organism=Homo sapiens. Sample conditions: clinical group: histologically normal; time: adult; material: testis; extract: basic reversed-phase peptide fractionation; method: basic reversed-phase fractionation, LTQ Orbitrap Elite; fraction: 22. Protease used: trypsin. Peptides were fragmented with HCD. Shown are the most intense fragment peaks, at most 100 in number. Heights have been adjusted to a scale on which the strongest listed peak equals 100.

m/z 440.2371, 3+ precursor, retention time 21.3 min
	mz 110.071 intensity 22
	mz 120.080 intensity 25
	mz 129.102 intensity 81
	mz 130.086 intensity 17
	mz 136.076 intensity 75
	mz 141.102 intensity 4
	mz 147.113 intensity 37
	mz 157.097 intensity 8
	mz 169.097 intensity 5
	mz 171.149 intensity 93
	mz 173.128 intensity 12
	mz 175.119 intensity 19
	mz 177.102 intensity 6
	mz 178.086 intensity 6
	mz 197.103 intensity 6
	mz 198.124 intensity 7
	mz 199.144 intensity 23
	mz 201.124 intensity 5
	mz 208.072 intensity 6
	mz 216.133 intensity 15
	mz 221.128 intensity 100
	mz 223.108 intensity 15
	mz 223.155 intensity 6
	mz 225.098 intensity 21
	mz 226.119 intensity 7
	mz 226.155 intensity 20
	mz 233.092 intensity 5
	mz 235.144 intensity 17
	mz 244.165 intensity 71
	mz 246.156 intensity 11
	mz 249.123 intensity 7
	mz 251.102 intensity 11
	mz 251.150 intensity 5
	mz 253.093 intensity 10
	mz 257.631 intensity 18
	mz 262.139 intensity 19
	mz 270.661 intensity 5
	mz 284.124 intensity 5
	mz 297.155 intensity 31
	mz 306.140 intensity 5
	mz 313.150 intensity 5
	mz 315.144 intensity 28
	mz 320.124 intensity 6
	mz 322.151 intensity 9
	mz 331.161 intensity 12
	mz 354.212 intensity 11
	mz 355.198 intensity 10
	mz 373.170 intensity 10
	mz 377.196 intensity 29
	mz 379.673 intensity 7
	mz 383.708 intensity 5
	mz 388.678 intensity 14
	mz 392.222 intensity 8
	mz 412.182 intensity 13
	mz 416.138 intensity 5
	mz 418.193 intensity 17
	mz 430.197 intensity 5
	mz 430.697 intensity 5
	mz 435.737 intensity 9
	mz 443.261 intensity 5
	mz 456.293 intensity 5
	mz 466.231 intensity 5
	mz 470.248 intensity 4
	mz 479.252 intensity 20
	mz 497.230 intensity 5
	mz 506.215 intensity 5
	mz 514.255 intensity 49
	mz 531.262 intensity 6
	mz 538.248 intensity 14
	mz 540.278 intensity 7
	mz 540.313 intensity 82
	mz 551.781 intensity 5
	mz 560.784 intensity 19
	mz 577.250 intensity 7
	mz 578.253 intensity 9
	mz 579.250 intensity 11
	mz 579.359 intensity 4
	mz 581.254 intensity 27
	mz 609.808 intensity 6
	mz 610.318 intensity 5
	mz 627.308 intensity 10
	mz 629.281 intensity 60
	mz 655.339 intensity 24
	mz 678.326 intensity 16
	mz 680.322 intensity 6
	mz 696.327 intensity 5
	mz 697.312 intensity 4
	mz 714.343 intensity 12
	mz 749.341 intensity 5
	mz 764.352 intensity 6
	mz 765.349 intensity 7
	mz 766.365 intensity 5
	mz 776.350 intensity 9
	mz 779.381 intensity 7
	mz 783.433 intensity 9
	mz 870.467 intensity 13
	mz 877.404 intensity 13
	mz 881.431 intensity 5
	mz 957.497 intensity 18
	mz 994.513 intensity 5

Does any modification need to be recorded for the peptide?
No, none.

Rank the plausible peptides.
- VVYSSKDPAQPK: very high

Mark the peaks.
147.11 is y1+ +K, 244.17 is y2+ +P, 443.26 is y4+ +AQ, 540.31 is y5+ +P, 270.66 is y5++, 655.34 is y6+ +D, 783.43 is y7+ +K, 392.22 is y7++, 870.47 is y8+ +S, 435.74 is y8++, 957.50 is y9+ +S, 479.25 is y9++, 560.78 is y10++ +Y, 610.32 is y11++ +V, 199.14 is b2+ +VV, 129.10 is y1-H2O+, 130.09 is y1-NH3+, 226.16 is y2-H2O+, 354.21 is y3-H2O+, 355.20 is y3-NH3+, 383.71 is y7-NH3++, 470.25 is y9-H2O++, 551.78 is y10-H2O++, 171.15 is a2+, 284.12 is int DPA, 297.16 is int PAQ, 313.15 is int SKD-H2O, 331.16 is int SKD, 412.18 is int DPAQ, 418.19 is int SSKD, 466.23 is int YSSK, 136.08 is imm(Y)

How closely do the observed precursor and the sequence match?
Using the theoretical m/z of 440.2382, one obtains an error of -2.6 ppm.

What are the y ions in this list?
y1, y2, y4, y5, y6, y7, y8, y9, y10 and y11.